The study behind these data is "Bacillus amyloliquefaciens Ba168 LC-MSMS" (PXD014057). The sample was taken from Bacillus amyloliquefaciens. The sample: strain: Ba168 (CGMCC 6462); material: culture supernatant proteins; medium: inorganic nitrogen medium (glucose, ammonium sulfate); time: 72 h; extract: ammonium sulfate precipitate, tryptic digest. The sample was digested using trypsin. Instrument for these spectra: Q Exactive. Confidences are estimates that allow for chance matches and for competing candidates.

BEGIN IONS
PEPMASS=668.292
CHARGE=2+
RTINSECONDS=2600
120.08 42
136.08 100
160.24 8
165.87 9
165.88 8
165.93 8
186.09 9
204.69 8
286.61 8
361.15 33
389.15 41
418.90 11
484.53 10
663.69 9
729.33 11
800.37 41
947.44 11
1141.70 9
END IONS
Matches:
- [Gln->pyro-Glu]-QNYFAMNHAEK (0.90)
Modified residues: cyclisation to pyroglutamate on the N-terminus | Theoretical neutral mass: 1334.5714 Da | Bond coverage: 3 of 10 | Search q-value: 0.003 | Order taken from the database: Q1-Y3, M6-K11
Identified fragments:
mz,ion
136.08,Imm-Y
120.08,Imm-F
800.37,y7
389.15,b3
361.15,a3
947.44,y8
729.33,y6